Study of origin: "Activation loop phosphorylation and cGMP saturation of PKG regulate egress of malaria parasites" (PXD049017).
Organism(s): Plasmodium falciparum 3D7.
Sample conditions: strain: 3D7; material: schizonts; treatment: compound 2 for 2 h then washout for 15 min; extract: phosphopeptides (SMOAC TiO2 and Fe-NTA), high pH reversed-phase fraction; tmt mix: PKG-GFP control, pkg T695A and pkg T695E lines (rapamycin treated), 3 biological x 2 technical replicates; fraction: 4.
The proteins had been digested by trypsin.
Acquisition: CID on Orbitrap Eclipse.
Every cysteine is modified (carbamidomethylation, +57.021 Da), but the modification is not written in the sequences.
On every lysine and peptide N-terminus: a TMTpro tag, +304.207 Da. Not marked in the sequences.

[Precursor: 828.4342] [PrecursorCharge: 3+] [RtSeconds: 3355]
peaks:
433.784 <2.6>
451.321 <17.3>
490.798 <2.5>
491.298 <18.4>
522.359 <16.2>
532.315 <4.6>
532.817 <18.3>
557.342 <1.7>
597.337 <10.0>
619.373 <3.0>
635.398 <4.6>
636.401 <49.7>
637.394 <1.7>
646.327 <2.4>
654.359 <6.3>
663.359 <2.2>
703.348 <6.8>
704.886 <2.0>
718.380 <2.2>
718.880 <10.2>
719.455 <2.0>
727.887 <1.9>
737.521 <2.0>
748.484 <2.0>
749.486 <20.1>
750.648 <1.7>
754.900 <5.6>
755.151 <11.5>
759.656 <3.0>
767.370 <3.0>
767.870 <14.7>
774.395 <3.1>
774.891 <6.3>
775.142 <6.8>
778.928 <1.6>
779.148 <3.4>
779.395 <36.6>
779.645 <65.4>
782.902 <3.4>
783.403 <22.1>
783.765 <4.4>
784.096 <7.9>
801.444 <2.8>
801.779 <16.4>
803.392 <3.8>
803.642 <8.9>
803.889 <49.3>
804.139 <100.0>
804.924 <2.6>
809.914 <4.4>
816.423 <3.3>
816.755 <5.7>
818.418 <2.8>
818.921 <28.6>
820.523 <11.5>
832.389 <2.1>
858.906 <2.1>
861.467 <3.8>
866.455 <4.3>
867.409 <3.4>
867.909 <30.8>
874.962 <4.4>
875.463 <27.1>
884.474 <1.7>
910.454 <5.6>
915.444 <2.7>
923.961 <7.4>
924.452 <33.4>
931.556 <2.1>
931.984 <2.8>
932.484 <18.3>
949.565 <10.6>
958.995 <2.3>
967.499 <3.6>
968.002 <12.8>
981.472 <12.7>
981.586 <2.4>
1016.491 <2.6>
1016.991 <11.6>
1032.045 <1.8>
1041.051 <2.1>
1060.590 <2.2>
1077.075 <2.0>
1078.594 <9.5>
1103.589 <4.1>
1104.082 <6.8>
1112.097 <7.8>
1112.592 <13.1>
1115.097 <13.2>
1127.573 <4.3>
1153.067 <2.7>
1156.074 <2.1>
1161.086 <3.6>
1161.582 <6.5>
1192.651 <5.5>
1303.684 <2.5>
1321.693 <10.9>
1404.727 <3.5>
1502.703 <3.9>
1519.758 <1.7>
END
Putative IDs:
1. KEDT[Phospho]ENEEAINAK (prob. 99%)
Chemical formula: C84[13C]21H175N20[15N]6O39P
Monoisotopic mass: 2482.2774 Da
Bond coverage: 12 of 12
Protein: AP2/ERF domain-containing protein PFD0985w (PFD0985w, Q8I1N6)
Position in protein: 692-704
Species: Plasmodium falciparum
Fragment annotation: b2++ 433.784, y1 451.321, b3++ 491.298, y2 522.359, b4-H3PO4++ 532.817, b5-H3PO4++ 597.337, y3-NH3 619.373, y3 636.401, b5++ 646.327, b6-H3PO4++ 654.359, b6++ 703.348, b7-H3PO4++ 718.880, b1 737.521, y4 749.486, b7++ 767.870, b8-H3PO4++ 783.403, b9-H3PO4++ 818.921, y5 820.523, b8++ 832.389, b9-H2O++ 858.906, b9++ 867.909, b10-H3PO4++ 875.463, b10-H2O++ 915.444, b10++ 924.452, y6-H2O 931.556, b11-H3PO4++ 932.484, y6 949.565, b12-H3PO4++ 968.002, b11++ 981.472, b3 981.586, b12++ 1016.991, y7-H2O 1060.590, y8 1192.651, y9-H2O 1303.684, y9 1321.693, y10-H3PO4 1404.727, y10 1502.703, y11-H3PO4 1519.758